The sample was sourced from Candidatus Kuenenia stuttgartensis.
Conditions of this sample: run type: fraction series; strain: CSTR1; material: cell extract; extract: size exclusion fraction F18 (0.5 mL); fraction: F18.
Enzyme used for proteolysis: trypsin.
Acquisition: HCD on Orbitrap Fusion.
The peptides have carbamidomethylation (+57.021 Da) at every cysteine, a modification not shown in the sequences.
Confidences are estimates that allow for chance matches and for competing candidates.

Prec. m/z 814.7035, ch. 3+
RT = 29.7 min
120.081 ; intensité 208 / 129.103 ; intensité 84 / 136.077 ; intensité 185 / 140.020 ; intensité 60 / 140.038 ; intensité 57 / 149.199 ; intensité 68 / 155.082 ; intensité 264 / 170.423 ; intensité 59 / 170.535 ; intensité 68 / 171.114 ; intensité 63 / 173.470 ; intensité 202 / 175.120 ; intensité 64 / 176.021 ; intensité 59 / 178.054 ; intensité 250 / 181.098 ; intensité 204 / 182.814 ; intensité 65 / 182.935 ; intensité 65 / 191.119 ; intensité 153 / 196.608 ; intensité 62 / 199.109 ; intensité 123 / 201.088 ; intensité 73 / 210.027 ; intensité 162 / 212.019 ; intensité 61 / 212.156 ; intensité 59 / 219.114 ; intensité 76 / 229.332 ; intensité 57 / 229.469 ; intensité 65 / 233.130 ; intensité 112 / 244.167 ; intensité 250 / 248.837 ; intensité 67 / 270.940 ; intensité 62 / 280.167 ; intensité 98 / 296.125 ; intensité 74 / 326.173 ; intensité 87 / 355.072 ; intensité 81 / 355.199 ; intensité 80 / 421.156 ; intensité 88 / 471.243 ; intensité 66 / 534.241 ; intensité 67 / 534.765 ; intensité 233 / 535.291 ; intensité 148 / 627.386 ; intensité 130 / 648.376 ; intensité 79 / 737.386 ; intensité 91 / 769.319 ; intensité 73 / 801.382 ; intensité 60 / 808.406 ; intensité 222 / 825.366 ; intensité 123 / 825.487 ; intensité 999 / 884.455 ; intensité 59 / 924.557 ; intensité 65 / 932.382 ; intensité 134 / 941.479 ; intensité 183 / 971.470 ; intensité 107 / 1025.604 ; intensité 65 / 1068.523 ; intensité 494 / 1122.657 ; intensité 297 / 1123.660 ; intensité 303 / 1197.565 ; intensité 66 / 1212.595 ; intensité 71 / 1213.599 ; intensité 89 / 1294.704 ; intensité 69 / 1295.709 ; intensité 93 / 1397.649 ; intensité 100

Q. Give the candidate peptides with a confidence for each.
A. AFYDTGNYLAEEPYCIYQPK
Certainty: high

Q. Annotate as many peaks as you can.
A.
244.17 y2
535.29 y4
648.38 y5
808.41 y6
971.47 y7
1068.52 y8
534.77 y8^2
1197.57 y9
1397.65 y11
219.11 b2
769.32 b7
932.38 b8
129.10 y1-H2O
355.20 y3-NH3
191.12 a2
421.16 int(PYC)
534.24 int(PYCI)
825.37 int(PYCIYQ)
120.08 Imm-F
136.08 Imm-Y

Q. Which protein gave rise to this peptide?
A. Radical SAM core domain-containing protein (nirJ_4, A0A2C9CN84, Kuenenia stuttgartiensis), residues 375 to 394 (shared; other genes: 1).